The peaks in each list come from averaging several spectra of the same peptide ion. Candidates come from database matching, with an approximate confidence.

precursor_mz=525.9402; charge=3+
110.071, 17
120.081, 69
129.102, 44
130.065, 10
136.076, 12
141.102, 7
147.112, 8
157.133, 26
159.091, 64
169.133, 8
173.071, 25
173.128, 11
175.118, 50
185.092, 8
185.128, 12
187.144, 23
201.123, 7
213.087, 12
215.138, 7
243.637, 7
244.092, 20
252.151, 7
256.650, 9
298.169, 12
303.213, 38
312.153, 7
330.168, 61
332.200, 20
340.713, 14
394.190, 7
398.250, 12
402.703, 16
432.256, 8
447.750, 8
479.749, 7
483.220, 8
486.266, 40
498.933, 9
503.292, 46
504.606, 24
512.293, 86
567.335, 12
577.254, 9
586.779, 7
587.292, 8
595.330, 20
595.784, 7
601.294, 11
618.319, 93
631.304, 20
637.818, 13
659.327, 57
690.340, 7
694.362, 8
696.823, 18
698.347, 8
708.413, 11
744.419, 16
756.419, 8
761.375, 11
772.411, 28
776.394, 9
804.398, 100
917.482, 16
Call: RIGANM[Oxidation]IWDAEKR - confident
Modified residues: oxidation on M6 | Molecular formula: C67H110N22O20S | Backbone bonds with an ion: 9 of 12 | Protein: Cysteine synthase A (cysK, P0ABK5) | Organism: Escherichia coli
Assignments: 175.118 y_1, 303.213 y_2, 432.256 y_3, 503.292 y_4, 252.151 y_4++, 618.319 y_5, 804.398 y_6, 402.703 y_6++, 917.482 y_7, 398.250 b_4, 512.293 b_5, 256.650 b_5++, 659.327 b_6, 330.168 b_6++, 772.411 b_7, 479.749 b_8++, 486.266 y_4-NH3, 243.637 y_4-NH3++, 601.294 y_5-NH3, 394.190 y_6-NH3++, 595.330 b_6-CH4SO, 708.413 b_7-CH4SO, 744.419 a_7, 504.606 p-CH4SO+++, 159.091 immonium W

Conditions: Taxon: Escherichia coli. The method of fragmentation was HCD.